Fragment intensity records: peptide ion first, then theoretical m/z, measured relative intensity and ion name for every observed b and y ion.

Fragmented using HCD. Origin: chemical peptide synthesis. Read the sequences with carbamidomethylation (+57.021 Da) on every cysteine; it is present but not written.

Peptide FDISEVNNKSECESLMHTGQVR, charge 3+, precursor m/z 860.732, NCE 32
175.119 46 y1
263.103 56 b2
349.191 19 y6^2+
459.267 34 y4
560.315 61 y5
697.374 100 y6
767.343 20 y13^2+
828.414 97 y7
831.390 21 y14^2+
945.433 55 y16^2+
994.967 29 y17^2+
1028.531 40 y9
1103.005 40 y19^2+
1317.604 33 y11
1533.678 48 y13

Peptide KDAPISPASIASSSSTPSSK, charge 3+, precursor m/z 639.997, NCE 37
147.113 26 y1
234.145 19 y2
244.129 6 b2
315.166 11 b3
418.230 100 y4
434.232 10 b9^2+
519.277 9 y5
525.303 16 b5
606.309 16 y6
612.335 42 b6
693.341 41 y7
867.457 63 b9
938.443 31 y10
980.541 10 b10

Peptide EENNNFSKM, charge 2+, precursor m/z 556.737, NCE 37
150.058 65 y1
259.092 24 b2
278.153 100 y2
365.185 80 y3
373.135 4 b3
512.254 42 y4
626.297 26 y5
740.340 17 y6
854.383 27 y7
983.425 4 y8

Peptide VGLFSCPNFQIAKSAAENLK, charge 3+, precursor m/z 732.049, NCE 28
147.113 2 y1
157.097 3 b2
260.197 2 y2
270.181 14 b3
374.240 1 y3
417.250 2 b4
574.320 2 y5
645.357 2 y6
660.370 3 y12^2+
664.312 3 b6
717.391 2 y13^2+
731.879 25 b13^2+
732.389 100 y7
765.917 45 y14^2+
845.933 22 y15^2+
846.432 18 b16^2+
860.484 3 y8
889.449 49 y16^2+
931.521 6 y9
962.983 29 y17^2+
1019.525 3 y18^2+
1044.605 2 y10
1048.036 9 y19^2+
1172.663 2 y11

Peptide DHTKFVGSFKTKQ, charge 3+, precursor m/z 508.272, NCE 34
147.076 65 y1
252.661 1 y4^2+
253.093 100 b2
275.171 13 y2
315.156 8 b5^2+
326.195 7 y5^2+
354.141 19 b3
364.690 11 b6^2+
369.711 8 y6^2+
376.219 19 y3
393.201 2 b7^2+
398.222 13 y7^2+
436.717 2 b8^2+
447.756 7 y8^2+
482.236 9 b4
504.314 23 y4
510.251 2 b9^2+
574.298 4 b10^2+
585.338 13 y10^2+
624.822 5 b11^2+
629.304 15 b5
635.861 24 y11^2+
651.382 17 y5
688.870 8 b12^2+
728.373 6 b6
738.414 12 y6
785.394 3 b7
795.436 48 y7
872.426 3 b8
894.504 10 y8
1019.495 3 b9
1041.573 9 y9
1147.589 2 b10

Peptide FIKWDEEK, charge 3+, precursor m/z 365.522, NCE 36
147.113 76 y1
276.155 66 y2
405.198 42 y3
417.703 6 y6^2+
520.225 74 y4
706.304 100 y5
834.399 26 y6

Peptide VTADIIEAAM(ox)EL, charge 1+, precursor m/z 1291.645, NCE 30
201.123 28 b2
261.145 5 y2
272.160 9 b3
387.187 100 b4
408.180 39 y3
479.217 15 y4
500.271 95 b5
550.254 12 y5
679.297 11 y6
742.398 29 b7
792.381 9 y7
813.435 30 b8
884.472 30 b9
1031.508 6 b10

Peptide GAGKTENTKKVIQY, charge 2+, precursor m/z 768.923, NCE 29
129.066 3 b2
182.081 4 y1
186.087 2 b3
310.140 39 y2
314.182 14 b4
415.230 14 b5
423.224 13 y3
508.280 10 b10^2+
522.292 2 y4
544.273 9 b6
557.814 23 b11^2+
612.335 4 y10^2+
614.356 56 b12^2+
650.387 15 y5
658.315 7 b7
676.383 7 y11^2+
678.386 100 b13^2+
704.893 17 y12^2+
740.412 3 y13^2+
759.363 8 b8
778.482 6 y6
879.530 6 y7
887.458 12 b9
993.573 8 y8
1015.553 14 b10
1114.621 22 b11
1122.615 9 y9
1223.663 20 y10
1227.706 36 b12

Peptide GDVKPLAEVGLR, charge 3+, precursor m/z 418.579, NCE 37
173.056 9 b2
175.119 57 y1
272.124 3 b3
288.203 9 y2
345.224 100 y3
400.219 3 b4
444.293 62 y4
497.272 9 b5
573.336 25 y5
610.356 9 b6
644.373 17 y6
681.393 7 b7
757.457 6 y7
810.436 3 b8
854.509 14 y8

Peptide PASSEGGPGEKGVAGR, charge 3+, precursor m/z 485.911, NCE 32
169.097 24 b2
175.119 2 y1
232.140 2 y2
256.129 6 b3
294.185 2 y6^2+
303.178 5 y3
343.161 1 b4
358.706 1 y7^2+
387.217 1 y8^2+
402.246 3 y4
435.743 11 y9^2+
459.267 20 y5
464.254 8 y10^2+
472.204 1 b5
492.765 25 y11^2+
527.744 1 b12^2+
557.286 13 y12^2+
586.247 2 b7
587.362 9 y6
600.802 22 y13^2+
644.318 100 y14^2+
679.837 68 y15^2+
716.405 2 y7
740.321 1 b9
773.426 3 y8
869.364 2 b10
870.479 5 y9
927.501 2 y10
984.522 4 y11

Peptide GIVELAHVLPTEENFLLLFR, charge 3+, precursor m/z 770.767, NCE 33
171.113 50 b2
175.119 22 y1
270.181 11 b3
322.187 41 y2
399.224 9 b4
435.271 50 y3
466.782 21 b9^2+
512.308 14 b5
548.355 59 y4
583.345 12 b6
689.872 10 y11^2+
720.404 19 b7
819.472 35 b8
932.556 100 b9
938.514 47 b17^2+
1378.737 82 y11